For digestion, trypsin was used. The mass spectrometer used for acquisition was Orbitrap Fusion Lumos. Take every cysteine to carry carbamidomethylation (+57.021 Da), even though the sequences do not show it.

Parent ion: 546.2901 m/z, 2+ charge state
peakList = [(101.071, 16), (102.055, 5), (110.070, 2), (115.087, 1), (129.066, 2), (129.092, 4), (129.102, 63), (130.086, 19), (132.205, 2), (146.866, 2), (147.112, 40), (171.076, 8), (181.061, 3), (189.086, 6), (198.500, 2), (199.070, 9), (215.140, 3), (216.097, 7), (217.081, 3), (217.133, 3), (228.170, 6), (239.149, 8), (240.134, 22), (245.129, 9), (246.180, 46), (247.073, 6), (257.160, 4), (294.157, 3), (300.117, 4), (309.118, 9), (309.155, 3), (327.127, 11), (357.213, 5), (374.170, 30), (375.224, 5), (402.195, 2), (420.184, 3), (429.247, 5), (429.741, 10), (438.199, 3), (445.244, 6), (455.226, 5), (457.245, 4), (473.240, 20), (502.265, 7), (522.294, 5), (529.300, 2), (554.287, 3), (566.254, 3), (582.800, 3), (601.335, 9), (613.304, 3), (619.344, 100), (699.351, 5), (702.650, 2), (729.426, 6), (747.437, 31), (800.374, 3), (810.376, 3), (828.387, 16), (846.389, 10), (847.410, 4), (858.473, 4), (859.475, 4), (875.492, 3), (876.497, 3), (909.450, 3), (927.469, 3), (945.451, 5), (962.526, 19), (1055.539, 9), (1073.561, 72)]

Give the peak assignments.
147.112 (y1 +K); 246.180 (y2 +V); 375.224 (y3 +E); 522.294 (y4 +F); 619.344 (y5 +P); 747.437 (y6 +K); 875.492 (y7 +Q); 962.526 (y8 +S); 217.081 (b2 +ES); 473.240 (b4 +QK); 846.389 (b7 +PFE); 945.451 (b8 +V); 129.102 (y1-H2O); 130.086 (y1-NH3); 228.170 (y2-H2O); 357.213 (y3-H2O); 601.335 (y5-H2O); 729.426 (y6-H2O); 858.473 (y7-NH3); 429.247 (y7-H2O^2); 429.741 (y7-NH3^2); 199.070 (b2-H2O); 327.127 (b3-H2O); 455.226 (b4-H2O); 699.351 (b6-H2O); 828.387 (b7-H2O); 927.469 (b8-H2O); 102.055 (a1); 189.086 (a2); 216.097 (internal SQ); 217.133 (internal PF-CO); 245.129 (internal PF); 257.160 (internal QK); 374.170 (internal PFE); 502.265 (internal KPFE); 101.071 (Q immonium); 876.497 (y7 M+1)

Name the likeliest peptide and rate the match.
  ESQKPFEVK, probability 99%